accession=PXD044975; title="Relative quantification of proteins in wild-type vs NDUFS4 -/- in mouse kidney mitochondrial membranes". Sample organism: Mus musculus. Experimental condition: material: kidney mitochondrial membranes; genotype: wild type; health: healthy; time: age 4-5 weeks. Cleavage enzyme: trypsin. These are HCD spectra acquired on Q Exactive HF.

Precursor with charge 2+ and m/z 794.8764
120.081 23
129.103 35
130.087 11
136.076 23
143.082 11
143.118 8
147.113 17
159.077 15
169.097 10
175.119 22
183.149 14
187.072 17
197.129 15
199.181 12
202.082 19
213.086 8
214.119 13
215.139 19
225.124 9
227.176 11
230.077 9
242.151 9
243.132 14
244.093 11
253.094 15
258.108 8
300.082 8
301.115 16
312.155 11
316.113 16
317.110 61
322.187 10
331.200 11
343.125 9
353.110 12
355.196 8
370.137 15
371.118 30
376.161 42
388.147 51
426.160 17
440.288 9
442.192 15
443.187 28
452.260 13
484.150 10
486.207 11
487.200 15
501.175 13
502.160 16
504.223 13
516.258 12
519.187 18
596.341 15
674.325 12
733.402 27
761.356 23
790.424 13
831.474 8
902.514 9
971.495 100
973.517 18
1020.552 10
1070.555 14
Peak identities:
mz,ion
136.076,Y immonium
159.077,internal DA-CO
187.072,internal DA
197.129,internal VP
202.082,b2
230.077,internal ND
242.151,internal IQ
300.082,b3-NH3
301.115,internal NDA
317.110,b3
355.196,internal PISG
370.137,b4-H2O
371.118,b4-NH3
376.161,y3
388.147,b4
486.207,y4-H2O
501.175,b5-H2O
502.160,b5-NH3
504.223,y4
519.187,b5
596.341,internal PISGIQ
674.325,y6
761.356,y7
971.495,y9
1070.555,y10
Call: SNDAMVPISGIQHGY
Confidence: 0.99
Modified residues: none | Formula: C68H105N19O23S | Calculated mass: 1587.7351 Da | Explained intensity: 51% | From protein: Low-density lipoprotein receptor-related protein 2 (Lrp2, A2ARV4) | Cleavage: one end was not made by the enzyme | Order not shown by the fragments: S1-N2, P7-I8, G10-I11, H13-Y15